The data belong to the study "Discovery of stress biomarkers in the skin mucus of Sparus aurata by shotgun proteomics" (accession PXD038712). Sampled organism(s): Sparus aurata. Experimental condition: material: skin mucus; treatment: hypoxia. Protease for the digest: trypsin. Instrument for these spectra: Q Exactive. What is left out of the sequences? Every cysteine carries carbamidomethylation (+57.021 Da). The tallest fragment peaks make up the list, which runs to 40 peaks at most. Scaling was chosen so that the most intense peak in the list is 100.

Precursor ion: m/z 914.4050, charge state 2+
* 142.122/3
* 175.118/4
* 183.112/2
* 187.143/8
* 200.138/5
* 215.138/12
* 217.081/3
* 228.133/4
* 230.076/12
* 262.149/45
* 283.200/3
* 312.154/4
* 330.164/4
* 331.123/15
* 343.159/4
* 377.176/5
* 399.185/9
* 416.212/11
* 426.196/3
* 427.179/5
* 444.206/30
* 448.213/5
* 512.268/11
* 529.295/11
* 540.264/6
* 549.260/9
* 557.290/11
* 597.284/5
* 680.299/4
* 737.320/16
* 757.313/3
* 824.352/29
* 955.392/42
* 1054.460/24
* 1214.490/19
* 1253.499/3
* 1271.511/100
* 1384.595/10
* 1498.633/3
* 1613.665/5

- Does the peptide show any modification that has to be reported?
  Modifications to report: none.

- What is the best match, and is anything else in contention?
  1. ITDNIGCVMSGMTADSR, 99%

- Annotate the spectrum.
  [(175.118, "y_1"), (187.143, "a_2"), (200.138, "int NI-CO"), (215.138, "b_2"), (217.081, "int TD"), (228.133, "int NI"), (230.076, "int DN"), (262.149, "y_2"), (312.154, "b_3-H2O"), (330.164, "b_3"), (331.123, "int TDN"), (343.159, "int DNI"), (377.176, "y_3"), (416.212, "a_4"), (426.196, "b_4-H2O"), (427.179, "b_4-NH3"), (444.206, "b_4"), (448.213, "y_4"), (529.295, "a_5"), (540.264, "b_5-NH3"), (549.260, "y_5"), (557.290, "b_5"), (597.284, "b_6-NH3"), (680.299, "y_6"), (737.320, "y_7"), (757.313, "b_7-NH3"), (824.352, "y_8"), (955.392, "y_9"), (1054.460, "y_10"), (1214.490, "y_11"), (1253.499, "y_12-H2O"), (1271.511, "y_12"), (1384.595, "y_13"), (1498.633, "y_14"), (1613.665, "y_15")]

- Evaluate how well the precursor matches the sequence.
  The theoretical value, m/z 914.4053, yields a relative error of -0.4 ppm.

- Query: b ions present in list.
  b2, b3, b4 and b5.